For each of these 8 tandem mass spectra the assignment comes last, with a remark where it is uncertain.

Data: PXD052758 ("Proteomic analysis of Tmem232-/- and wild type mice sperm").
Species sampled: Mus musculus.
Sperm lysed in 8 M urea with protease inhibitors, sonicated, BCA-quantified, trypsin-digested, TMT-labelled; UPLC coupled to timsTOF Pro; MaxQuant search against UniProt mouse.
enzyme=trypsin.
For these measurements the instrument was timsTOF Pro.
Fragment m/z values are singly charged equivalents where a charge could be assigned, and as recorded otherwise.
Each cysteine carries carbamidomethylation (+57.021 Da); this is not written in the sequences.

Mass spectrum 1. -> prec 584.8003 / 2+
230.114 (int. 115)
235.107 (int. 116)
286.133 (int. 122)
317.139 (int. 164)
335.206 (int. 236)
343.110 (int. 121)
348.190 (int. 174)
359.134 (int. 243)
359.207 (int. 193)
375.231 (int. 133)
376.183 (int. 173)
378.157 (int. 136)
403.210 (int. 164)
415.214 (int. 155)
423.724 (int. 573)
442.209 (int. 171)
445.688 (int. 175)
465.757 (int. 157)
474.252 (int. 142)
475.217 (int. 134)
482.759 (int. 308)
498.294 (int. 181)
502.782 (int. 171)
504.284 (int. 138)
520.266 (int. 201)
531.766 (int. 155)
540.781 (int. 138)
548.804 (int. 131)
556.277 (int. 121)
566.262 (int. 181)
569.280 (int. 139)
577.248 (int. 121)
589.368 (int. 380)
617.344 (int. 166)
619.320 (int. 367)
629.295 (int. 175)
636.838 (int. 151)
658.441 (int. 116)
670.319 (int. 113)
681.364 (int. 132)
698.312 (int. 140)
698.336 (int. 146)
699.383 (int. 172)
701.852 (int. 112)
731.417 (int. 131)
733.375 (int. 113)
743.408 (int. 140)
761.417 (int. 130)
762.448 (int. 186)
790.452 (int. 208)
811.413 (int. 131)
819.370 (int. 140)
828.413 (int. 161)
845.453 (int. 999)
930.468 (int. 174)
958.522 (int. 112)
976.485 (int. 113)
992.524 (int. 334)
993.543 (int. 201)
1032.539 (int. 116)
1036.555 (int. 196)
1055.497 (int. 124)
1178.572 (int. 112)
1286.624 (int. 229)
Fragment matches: 504.284 is b_4; 531.766 is b_9-NH3(2+); 731.417 is b_6; 845.453 is b_7; 992.524 is b_8
Sequences that fit:
#1 LKDFLNNFSA (confidence 75%)
#2 something unlisted (confidence 25%)

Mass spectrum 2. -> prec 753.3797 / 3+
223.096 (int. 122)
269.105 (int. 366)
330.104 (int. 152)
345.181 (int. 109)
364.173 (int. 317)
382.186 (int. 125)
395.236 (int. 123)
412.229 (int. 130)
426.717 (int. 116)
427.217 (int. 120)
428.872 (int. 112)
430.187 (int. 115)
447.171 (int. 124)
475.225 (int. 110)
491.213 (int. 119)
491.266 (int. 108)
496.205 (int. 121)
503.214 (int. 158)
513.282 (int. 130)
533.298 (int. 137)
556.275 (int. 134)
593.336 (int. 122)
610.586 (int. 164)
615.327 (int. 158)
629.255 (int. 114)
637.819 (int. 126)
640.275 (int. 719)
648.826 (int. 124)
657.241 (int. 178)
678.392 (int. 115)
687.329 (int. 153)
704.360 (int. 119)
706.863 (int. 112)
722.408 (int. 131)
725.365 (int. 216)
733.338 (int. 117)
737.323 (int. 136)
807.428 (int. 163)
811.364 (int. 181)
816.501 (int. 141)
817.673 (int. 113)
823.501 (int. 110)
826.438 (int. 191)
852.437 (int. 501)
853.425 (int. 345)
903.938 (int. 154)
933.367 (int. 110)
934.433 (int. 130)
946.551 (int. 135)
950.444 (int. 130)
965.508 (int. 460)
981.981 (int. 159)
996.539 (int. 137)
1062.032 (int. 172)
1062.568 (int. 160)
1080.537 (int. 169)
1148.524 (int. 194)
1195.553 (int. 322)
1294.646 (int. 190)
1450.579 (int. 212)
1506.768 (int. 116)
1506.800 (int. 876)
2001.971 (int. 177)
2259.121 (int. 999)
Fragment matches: -
Sequences that fit: none found

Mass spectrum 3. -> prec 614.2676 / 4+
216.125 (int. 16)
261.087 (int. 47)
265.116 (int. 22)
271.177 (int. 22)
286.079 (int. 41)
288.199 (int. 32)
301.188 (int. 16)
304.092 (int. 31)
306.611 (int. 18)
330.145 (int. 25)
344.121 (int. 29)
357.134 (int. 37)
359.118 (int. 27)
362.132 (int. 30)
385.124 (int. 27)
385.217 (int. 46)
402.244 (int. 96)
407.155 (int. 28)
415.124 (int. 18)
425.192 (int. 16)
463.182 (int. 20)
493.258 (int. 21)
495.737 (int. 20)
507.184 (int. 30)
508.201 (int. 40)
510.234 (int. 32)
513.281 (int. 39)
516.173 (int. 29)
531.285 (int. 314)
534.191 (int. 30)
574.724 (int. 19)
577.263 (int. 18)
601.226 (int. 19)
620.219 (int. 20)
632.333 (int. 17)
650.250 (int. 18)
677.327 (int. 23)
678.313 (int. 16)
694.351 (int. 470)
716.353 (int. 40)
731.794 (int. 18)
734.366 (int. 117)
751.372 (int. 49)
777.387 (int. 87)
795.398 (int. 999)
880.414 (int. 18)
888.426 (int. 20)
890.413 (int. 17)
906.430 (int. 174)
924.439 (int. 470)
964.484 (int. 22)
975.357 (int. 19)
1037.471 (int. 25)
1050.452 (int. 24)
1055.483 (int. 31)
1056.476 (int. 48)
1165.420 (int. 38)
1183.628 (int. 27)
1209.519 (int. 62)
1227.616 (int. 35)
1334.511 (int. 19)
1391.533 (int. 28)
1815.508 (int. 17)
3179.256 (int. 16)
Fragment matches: -
Sequences that fit: no confident match

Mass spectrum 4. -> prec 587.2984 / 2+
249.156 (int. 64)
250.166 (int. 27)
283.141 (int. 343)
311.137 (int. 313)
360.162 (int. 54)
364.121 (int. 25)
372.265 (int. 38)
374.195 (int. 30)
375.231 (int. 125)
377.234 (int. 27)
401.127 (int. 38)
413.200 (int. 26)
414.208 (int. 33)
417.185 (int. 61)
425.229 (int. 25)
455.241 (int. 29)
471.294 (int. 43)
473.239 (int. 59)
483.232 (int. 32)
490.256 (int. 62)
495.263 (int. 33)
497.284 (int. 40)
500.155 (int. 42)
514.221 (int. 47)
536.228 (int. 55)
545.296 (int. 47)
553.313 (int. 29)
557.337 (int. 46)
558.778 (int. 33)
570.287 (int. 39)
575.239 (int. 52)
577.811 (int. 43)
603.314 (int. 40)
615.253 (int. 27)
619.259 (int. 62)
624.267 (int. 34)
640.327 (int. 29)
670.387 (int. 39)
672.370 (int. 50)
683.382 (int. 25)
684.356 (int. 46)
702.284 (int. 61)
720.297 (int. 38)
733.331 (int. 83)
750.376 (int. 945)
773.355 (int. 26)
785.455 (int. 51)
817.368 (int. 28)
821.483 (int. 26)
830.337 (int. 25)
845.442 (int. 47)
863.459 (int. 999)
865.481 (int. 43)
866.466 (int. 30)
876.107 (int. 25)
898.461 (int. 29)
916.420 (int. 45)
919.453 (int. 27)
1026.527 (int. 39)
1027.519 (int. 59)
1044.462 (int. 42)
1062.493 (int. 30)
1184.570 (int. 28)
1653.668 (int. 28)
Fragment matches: 283.141 is a_2; 311.137 is b_2; 375.231 is y_3; 413.200 is PDLS internal; 473.239 is y_4-NH3; 490.256 is y_4; 570.287 is y_5-NH3; 750.376 is y_6; 845.442 is y_7-H2O; 863.459 is y_7; 1026.527 is y_8
Sequences that fit:
#1 FYLYPDLSR (confidence 40%)
#2 FYLYPDISR (confidence 40%)
#3 something unlisted (confidence 20%)
Mass alone cannot separate the I and L versions.

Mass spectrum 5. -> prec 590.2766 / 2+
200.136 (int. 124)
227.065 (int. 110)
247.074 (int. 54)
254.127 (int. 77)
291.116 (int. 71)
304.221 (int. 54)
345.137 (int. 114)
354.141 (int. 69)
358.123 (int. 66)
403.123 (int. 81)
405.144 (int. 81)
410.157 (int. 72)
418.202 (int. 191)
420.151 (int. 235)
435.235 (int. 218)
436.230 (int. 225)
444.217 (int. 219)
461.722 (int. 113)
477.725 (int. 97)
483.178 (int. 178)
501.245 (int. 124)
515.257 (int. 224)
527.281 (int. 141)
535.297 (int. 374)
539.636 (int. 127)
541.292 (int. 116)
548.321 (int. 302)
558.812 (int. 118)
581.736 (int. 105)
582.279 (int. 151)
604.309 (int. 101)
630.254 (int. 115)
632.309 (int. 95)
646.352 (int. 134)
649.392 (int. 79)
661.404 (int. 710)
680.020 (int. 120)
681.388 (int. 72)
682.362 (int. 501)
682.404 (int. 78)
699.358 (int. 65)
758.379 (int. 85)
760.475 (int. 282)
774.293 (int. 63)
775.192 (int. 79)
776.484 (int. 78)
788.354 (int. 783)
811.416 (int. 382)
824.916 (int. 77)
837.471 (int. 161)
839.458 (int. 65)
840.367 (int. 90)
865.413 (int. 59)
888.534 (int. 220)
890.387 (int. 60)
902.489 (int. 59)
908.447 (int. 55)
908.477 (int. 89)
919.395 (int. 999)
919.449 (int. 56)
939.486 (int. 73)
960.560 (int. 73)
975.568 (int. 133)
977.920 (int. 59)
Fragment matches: 405.144 is MGTD internal; 444.217 is y_4; 515.257 is y_5; 788.354 is y_8; 919.395 is y_9
Sequences that fit:
#1 FLMGTDAPDGR (confidence 75%)
#2 something unlisted (confidence 25%)

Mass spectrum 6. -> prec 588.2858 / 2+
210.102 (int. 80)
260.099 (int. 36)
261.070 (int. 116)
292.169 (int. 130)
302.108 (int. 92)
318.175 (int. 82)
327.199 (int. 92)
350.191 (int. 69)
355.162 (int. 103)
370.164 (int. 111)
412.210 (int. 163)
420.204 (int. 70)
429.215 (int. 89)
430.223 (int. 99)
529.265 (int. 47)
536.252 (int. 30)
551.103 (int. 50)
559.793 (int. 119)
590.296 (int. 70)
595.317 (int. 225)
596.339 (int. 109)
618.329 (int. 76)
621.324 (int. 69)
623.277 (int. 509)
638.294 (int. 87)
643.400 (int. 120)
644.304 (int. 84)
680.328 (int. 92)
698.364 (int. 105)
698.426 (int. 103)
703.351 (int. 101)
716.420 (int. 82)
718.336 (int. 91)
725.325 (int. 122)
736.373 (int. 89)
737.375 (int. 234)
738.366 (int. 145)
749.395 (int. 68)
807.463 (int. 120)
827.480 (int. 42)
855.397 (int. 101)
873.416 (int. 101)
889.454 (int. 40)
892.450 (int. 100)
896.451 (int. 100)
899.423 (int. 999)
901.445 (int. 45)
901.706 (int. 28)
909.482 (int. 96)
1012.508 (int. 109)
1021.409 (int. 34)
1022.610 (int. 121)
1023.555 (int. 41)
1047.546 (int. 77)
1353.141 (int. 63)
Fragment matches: 536.252 is y_4; 623.277 is y_5; 899.423 is y_7; 1012.508 is y_8
Sequences that fit:
#1 YLYLSTMER (confidence 85%)
#2 something unlisted (confidence 15%)
Protein: Cleavage and polyadenylation specificity factor subunit 1 (Cpsf1, Q9EPU4); Order not shown by the fragments: Y3-L4, T6-R9

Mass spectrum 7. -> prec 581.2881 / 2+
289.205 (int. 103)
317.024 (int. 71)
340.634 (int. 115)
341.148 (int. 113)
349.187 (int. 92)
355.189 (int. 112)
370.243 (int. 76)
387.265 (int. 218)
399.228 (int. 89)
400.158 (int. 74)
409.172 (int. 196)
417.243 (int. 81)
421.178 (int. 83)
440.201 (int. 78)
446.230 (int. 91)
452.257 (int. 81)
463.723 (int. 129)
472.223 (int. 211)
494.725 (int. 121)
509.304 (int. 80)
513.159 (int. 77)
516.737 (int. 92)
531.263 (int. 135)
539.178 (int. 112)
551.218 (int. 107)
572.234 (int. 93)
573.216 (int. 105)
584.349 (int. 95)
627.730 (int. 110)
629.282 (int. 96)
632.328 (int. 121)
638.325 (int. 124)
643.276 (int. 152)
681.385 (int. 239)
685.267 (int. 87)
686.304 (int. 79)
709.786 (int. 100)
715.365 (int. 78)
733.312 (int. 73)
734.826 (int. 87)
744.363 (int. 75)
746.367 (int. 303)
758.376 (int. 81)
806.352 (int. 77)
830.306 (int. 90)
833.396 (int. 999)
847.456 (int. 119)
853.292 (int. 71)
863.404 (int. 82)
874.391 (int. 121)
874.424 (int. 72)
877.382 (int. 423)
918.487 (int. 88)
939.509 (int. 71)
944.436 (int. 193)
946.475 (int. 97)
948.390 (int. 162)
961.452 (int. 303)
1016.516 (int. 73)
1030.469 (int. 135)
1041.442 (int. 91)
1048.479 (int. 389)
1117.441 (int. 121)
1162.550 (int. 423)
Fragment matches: 370.243 is y_3-NH3; 387.265 is y_3; 472.223 is y_8-H2O(2+); 746.367 is y_6; 833.396 is y_7; 874.391 is b_8; 944.436 is y_8-NH3; 961.452 is y_8; 1030.469 is y_9-H2O; 1048.479 is y_9
Sequences that fit:
#1 LSQSDEDVIR (confidence 95%)
Protein: WD repeat-containing protein 26 (Wdr26, Q8C6G8); Order not shown by the fragments: D5-D7, I9-R10

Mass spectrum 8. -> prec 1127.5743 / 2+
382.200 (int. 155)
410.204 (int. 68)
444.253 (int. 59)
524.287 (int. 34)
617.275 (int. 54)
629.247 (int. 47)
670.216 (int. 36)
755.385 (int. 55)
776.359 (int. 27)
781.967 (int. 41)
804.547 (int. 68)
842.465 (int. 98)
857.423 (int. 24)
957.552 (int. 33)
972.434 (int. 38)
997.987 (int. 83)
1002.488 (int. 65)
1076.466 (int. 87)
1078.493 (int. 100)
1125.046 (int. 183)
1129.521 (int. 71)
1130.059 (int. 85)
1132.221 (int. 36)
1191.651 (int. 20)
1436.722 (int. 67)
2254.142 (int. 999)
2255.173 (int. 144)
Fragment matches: -
Sequences that fit: unknown